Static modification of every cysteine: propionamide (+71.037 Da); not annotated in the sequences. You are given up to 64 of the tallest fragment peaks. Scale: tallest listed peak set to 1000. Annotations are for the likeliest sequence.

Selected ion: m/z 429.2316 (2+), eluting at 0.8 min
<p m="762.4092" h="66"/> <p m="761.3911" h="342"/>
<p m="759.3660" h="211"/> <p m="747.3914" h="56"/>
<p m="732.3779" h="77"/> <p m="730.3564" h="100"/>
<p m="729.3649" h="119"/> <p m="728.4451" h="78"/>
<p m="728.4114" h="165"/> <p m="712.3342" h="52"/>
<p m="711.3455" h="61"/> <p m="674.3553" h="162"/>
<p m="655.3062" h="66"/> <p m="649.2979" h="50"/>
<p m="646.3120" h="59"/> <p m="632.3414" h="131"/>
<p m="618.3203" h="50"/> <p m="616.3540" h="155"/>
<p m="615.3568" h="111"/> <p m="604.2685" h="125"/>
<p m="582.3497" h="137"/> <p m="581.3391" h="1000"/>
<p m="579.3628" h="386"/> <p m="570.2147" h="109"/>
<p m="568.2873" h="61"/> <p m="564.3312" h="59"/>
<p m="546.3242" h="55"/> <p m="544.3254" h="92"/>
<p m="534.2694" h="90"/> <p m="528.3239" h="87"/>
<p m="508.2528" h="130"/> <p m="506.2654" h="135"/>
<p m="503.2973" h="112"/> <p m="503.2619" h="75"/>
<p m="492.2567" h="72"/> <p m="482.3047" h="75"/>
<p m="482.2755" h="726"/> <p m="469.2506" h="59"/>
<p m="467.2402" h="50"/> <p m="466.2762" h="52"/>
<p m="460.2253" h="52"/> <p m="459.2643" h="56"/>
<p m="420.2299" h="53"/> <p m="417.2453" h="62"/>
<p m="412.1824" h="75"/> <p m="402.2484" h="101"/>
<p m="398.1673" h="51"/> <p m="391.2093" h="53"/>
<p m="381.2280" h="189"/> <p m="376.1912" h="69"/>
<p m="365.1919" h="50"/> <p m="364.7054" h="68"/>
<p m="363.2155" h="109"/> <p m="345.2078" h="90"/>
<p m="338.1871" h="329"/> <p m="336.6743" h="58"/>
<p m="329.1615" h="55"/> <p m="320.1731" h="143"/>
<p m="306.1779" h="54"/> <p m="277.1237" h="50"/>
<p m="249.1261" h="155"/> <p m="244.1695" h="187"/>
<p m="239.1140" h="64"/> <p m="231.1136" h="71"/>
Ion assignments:
mz,ion
244.17,y2
249.13,a2
277.12,b2
320.17,internal VTH-H2O
338.19,internal VTH
363.22,y3-H2O
364.71,y6++
376.19,b3
381.23,y3
420.23,precursor-H2O++
482.28,y4
581.34,y5
711.35,b6
728.41,y6
Likeliest peptide: EFVTHPK
Confidence: 0.98
Mods: none
Error: +5.1 ppm
Intensity explained: 41%
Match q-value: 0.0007
Taxon: Homo sapiens
Measured neutral mass: 856.449 Da
Order not fixed by the main ion series: none

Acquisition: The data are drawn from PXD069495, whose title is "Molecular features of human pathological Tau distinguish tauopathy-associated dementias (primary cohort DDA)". The origin of the sample is Homo sapiens. Experimental condition: material: cerebral cortex; clinical group: Alzheimer disease; extract: sarkosyl-insoluble fraction. The protease here was trypsin. Instrument | timsTOF Pro.